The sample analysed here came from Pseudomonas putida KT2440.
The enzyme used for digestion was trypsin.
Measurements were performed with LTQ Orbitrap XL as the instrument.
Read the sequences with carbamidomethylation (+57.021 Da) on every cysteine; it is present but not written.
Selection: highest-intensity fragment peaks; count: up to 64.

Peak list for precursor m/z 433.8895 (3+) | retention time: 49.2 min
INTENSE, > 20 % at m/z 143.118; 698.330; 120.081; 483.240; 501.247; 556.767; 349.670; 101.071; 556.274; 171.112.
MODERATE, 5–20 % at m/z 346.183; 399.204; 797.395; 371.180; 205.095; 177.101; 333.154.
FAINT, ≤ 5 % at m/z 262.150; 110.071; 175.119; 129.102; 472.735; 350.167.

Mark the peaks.
imm Q (101.071) | imm H (110.071) | imm F (120.081) | a2 (143.118) | b2 (171.112) | y1 (175.119) | internal GF-CO (177.101) | internal GF (205.095) | internal QGF (333.154) | y3 (346.183) | y6^2 (349.670) | y7^2 (399.204) | y8^2 (472.735) | y4 (483.240) | y9^2 (501.247) | y10-H2O^2 (556.274) | y10-NH3^2 (556.767) | y6 (698.330) | y7 (797.395)

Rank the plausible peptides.
AVQGFVSQHGNR
Confidence in the match: 99%

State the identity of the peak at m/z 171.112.
Peak at m/z 171.112, assigned b2: the first 2 residues (AV), charge 1+.

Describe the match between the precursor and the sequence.
The computed m/z is 433.8899; the error is therefore -1.0 ppm.